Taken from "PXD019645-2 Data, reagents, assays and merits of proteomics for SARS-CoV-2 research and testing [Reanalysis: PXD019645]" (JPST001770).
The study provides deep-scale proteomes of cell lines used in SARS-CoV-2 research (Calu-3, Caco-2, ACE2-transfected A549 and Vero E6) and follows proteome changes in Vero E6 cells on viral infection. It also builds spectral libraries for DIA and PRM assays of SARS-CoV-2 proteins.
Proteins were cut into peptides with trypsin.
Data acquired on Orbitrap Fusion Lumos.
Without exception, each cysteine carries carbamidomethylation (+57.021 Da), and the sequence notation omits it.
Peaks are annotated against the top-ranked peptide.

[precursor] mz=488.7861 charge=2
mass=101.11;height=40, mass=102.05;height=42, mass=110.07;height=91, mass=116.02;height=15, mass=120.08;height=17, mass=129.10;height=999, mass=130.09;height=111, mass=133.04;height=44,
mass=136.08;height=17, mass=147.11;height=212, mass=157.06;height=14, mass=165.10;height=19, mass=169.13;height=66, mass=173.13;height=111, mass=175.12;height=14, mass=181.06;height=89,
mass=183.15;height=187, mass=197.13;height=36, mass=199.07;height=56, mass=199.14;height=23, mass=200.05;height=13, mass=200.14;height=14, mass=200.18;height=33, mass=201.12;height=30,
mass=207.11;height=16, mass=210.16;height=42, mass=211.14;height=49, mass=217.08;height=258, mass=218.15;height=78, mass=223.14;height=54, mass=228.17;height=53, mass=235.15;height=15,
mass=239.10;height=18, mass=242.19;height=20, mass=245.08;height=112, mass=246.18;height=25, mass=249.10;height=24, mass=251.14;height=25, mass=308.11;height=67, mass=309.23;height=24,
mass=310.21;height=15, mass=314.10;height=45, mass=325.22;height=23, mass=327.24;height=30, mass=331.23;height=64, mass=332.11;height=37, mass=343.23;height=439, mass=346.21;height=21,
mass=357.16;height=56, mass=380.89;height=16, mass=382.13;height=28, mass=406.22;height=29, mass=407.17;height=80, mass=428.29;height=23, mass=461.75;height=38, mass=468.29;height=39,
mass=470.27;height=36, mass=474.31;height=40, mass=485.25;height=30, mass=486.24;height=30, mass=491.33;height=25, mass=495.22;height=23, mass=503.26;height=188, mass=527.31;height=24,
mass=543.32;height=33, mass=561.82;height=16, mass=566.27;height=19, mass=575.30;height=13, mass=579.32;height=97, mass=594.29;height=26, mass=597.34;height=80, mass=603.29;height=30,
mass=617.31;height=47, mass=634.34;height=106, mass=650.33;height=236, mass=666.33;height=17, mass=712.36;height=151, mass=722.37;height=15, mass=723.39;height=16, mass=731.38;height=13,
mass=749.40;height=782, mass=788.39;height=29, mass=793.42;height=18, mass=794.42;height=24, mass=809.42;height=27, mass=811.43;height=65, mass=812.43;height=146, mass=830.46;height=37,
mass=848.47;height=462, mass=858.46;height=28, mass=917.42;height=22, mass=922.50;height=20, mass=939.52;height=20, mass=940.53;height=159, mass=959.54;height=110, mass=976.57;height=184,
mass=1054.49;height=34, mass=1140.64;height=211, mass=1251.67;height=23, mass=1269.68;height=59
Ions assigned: [(101.11, "a1"), (120.08, "imm F"), (129.10, "y1-H2O"), (130.09, "y1-NH3"), (133.04, "imm C(cam)"), (147.11, "y1"), (200.18, "a2"), (210.16, "b2-H2O"), (211.14, "b2-NH3"), (228.17, "b2"), (246.18, "y2"), (309.23, "b3-H2O"), (310.21, "b3-NH3"), (325.22, "y3-H2O"), (327.24, "b3"), (343.23, "y3"), (346.21, "internal-VVF"), (357.16, "internal-CPV"), (407.17, "internal-VFC"), (474.31, "b4"), (485.25, "y4-H2O"), (486.24, "y4-NH3"), (503.26, "y4"), (617.31, "b5-NH3"), (634.34, "b5"), (650.33, "y5"), (731.38, "b6"), (749.40, "y6"), (830.46, "b7"), (848.47, "y7"), (976.57, "prec")]
ID: KVVFCPVK (0.99)
Chemical formula: C46H77N11O10S | Calculated monoisotopic mass: 975.5576 Da | Mass error: +0.1 ppm | Stretches of unproven order: none